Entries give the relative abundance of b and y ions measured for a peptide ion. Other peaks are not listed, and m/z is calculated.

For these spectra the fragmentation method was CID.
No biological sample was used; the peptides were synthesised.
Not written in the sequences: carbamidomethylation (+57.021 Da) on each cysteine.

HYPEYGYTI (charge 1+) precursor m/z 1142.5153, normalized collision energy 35
> 527.225   0.03 <b4>
> 616.298   0.05 <y5>
> 690.288   0.07 <b5>
> 745.340   0.02 <y6>
> 747.310   0.07 <b6>
> 842.393   1.00 <y7>
> 910.373   0.23 <b7>
> 1005.456   0.22 <y8>
> 1011.421   0.15 <b8>

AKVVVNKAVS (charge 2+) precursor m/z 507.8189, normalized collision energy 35
> 200.139   0.15 <b2>
> 205.118   0.03 <y2>
> 299.208   0.16 <b3>
> 370.245   0.05 <b7++>
> 398.276   0.19 <b4>
> 404.250   0.03 <y4>
> 405.763   0.18 <b8++>
> 408.253   0.02 <y8++>
> 455.298   1.00 <b9++>
> 472.300   0.06 <y9++>
> 497.345   0.12 <b5>
> 518.293   0.06 <y5>
> 611.388   0.13 <b6>
> 617.362   0.19 <y6>
> 716.430   0.33 <y7>
> 739.482   0.07 <b7>
> 810.520   0.14 <b8>
> 815.499   0.38 <y8>
> 909.588   0.04 <b9>

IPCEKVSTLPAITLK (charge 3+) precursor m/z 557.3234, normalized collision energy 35
> 211.144   0.02 <b2>
> 321.713   0.22 <y6++>
> 364.194   0.02 <b6++>
> 378.255   0.04 <y7++>
> 407.710   0.04 <b7++>
> 458.234   0.06 <b8++>
> 472.295   0.10 <y9++>
> 474.329   0.06 <y4>
> 500.217   0.02 <b4>
> 514.776   0.26 <b9++>
> 545.366   0.35 <y5>
> 598.821   0.02 <b11++>
> 628.312   0.06 <b5>
> 642.419   1.00 <y6>
> 650.398   0.06 <y12++>
> 705.887   0.04 <b13++>
> 727.381   0.06 <b6>
> 730.413   0.69 <y13++>
> 755.503   0.06 <y7>
> 762.429   0.02 <b14++>
> 778.939   0.84 <y14++>
> 856.550   0.04 <y8>
> 915.460   0.06 <b8>
> 943.582   0.04 <y9>
> 1028.544   0.08 <b9>

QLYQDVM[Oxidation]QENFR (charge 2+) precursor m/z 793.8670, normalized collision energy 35
> 242.150   0.03 <b2>
> 322.187   0.16 <y2>
> 405.213   0.16 <b3>
> 436.230   0.32 <y3>
> 533.272   0.06 <b4>
> 565.273   0.32 <y4>
> 591.764   0.23 <y9++>
> 648.299   0.06 <b5>
> 673.296   0.58 <y10++>
> 693.331   0.45 <y5>
> 729.838   0.06 <y11++>
> 747.367   0.10 <b6>
> 840.367   1.00 <y6>
> 894.403   0.06 <b7>
> 939.435   0.35 <y7>
> 1022.461   0.06 <b8>
> 1054.462   0.77 <y8>
> 1151.504   0.10 <b9>
> 1182.521   0.35 <y9>
> 1265.547   0.06 <b10>
> 1345.584   0.32 <y10>
> 1412.615   0.06 <b11>

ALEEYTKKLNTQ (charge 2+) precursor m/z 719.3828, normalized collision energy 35
> 248.124   0.13 <y2>
> 314.171   0.09 <b3>
> 362.167   0.05 <y3>
> 416.748   0.02 <y7++>
> 443.214   0.18 <b4>
> 475.251   0.08 <y4>
> 498.280   0.13 <y8++>
> 538.803   0.03 <b9++>
> 562.801   0.55 <y9++>
> 595.824   0.07 <b10++>
> 603.346   0.44 <y5>
> 606.277   0.15 <b5>
> 627.322   1.00 <y10++>
> 646.348   0.34 <b11++>
> 683.864   0.16 <y11++>
> 707.325   0.08 <b6>
> 731.441   0.34 <y6>
> 832.489   0.71 <y7>
> 835.420   0.06 <b7>
> 963.515   0.25 <b8>
> 995.552   0.65 <y8>
> 1076.599   0.41 <b9>
> 1124.595   0.27 <y9>
> 1190.642   0.27 <b10>
> 1253.637   0.14 <y10>
> 1291.689   0.12 <b11>

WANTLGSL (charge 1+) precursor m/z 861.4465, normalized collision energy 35
> 258.124   0.02 <b2>
> 372.167   0.14 <b3>
> 389.239   0.02 <y4>
> 473.214   0.22 <b4>
> 490.287   0.10 <y5>
> 586.298   1.00 <b5>
> 604.330   0.19 <y6>
> 643.320   0.20 <b6>
> 730.352   0.30 <b7>

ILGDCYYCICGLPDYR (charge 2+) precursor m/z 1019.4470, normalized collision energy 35
> 338.182   0.45 <y2>
> 399.224   0.03 <b4>
> 453.209   0.01 <y3>
> 550.262   1.00 <y4>
> 559.254   0.02 <b5>
> 663.346   0.07 <y5>
> 720.367   0.30 <y6>
> 722.318   0.07 <b6>
> 820.339   0.04 <y12++>
> 880.398   0.50 <y7>
> 885.381   0.13 <b7>
> 906.363   0.13 <y14++>
> 962.905   0.08 <y15++>
> 993.482   0.17 <y8>
> 1045.412   0.08 <b8>
> 1153.513   0.36 <y9>
> 1158.496   0.18 <b9>
> 1316.576   0.25 <y10>
> 1318.526   0.15 <b10>
> 1375.548   0.10 <b11>
> 1479.640   0.07 <y11>
> 1488.632   0.69 <b12>
> 1639.670   0.05 <y12>
> 1700.712   0.08 <b14>
> 1811.719   0.03 <y14>
> 1863.775   0.03 <b15>

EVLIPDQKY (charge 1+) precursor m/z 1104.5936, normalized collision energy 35
> 342.202   0.01 <b3>
> 438.235   0.09 <y3>
> 455.286   0.02 <b4>
> 553.262   0.01 <y4>
> 650.314   1.00 <y5>
> 763.398   0.12 <y6>
> 795.425   0.03 <b7>
> 876.483   0.11 <y7>
> 923.520   0.03 <b8>
> 975.551   0.03 <y8>

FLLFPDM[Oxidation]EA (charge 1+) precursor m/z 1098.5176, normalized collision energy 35
> 366.133   0.02 <y3>
> 374.244   0.01 <b3>
> 521.312   0.02 <b4>
> 578.213   1.00 <y5>
> 618.365   0.01 <b5>
> 725.281   0.50 <y6>
> 733.392   0.03 <b6>
> 838.365   0.15 <y7>
> 880.427   0.06 <b7>
> 1009.470   0.17 <b8>

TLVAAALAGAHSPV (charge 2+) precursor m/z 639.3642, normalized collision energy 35
> 215.139   0.18 <y2>
> 302.171   0.27 <y3>
> 314.207   0.06 <b3>
> 385.245   0.04 <b4>
> 439.230   0.23 <y4>
> 447.246   0.01 <y10++>
> 456.282   0.07 <b5>
> 482.764   0.02 <y11++>
> 488.782   0.05 <b11++>
> 510.267   0.19 <y5>
> 527.319   0.13 <b6>
> 532.298   0.18 <y12++>
> 567.289   1.00 <y6>
> 580.825   0.54 <b13++>
> 588.840   0.07 <y13++>
> 640.403   0.02 <b7>
> 711.440   0.56 <b8>
> 751.410   0.18 <y8>
> 768.461   0.14 <b9>
> 822.447   0.25 <y9>
> 839.499   0.20 <b10>
> 893.484   0.11 <y10>
> 964.521   0.10 <y11>
> 976.557   0.67 <b11>
> 1063.589   0.60 <y12>